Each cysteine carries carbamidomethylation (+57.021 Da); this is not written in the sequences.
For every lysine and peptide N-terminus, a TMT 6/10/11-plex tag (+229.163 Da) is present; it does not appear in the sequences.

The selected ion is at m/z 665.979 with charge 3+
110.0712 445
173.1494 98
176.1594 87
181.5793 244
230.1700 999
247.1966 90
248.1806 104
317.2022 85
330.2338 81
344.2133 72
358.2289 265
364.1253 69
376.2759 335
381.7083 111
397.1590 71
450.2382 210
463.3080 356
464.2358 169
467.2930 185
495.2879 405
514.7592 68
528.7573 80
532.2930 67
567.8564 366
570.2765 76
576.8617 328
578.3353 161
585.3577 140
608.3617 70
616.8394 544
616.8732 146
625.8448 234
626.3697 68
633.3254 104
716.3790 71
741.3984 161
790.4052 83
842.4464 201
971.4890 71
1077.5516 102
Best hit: QHPS(ph)EHETYDSK
Match probability: 99%
Calculated mass: 1994.9141 Da | Intensity explained: 54% | Bond coverage: 8 of 11 | Neutral mass: 1994.915 Da | Order not shown by the fragments: P3-H6
Fragment ions: 376.2759 is y1 | 463.3080 is y2 | 578.3353 is y3 | 741.3984 is y4 | 842.4464 is y5 | 971.4890 is y6 | 358.2289 is b1 | 495.2879 is b2 | 790.4052 is b5-H3PO4 | 464.2358 is b6-H3PO4++ | 528.7573 is b7-H3PO4++ | 330.2338 is a1 | 467.2930 is a2 | 633.3254 is precursor-H3PO4+++ | 110.0712 is immonium H | 230.1700 is cleaved tag

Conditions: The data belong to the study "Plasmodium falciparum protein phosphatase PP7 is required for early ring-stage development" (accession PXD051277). This one is from Plasmodium falciparum 3D7. The sample: strain: 3D7 DiCre PP7-HA:loxP; material: schizonts (saponin-lysed parasite pellet); medium: RPMI 1640 with Albumax II in human erythrocytes; extract: SMOAC phosphopeptide enrichment, basic reversed-phase fractionation; tmt channels: vehicle (DMSO) vs rapamycin-induced PP7 disruption, 5 each; fraction: fraction 4. enzyme=trypsin. The instrument in this experiment was Orbitrap Eclipse; ions were fragmented by HCD.